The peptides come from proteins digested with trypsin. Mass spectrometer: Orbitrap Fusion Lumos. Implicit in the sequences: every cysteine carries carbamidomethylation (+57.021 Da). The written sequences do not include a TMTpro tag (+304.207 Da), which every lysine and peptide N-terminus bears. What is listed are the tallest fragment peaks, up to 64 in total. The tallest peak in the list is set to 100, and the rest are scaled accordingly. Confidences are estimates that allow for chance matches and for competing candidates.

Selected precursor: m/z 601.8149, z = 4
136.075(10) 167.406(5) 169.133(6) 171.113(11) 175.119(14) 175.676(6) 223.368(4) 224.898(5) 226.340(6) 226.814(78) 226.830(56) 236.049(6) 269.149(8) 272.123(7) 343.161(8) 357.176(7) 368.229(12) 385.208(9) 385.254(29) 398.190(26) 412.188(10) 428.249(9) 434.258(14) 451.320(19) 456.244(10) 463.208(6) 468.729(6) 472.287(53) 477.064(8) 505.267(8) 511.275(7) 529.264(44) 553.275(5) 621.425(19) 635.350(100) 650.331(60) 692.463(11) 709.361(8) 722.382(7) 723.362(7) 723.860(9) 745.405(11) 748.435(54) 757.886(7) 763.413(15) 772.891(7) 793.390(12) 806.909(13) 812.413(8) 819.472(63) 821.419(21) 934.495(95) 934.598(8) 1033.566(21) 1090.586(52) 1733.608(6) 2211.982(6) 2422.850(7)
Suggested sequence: no peptide assigned
Observed mass: 2403.230 Da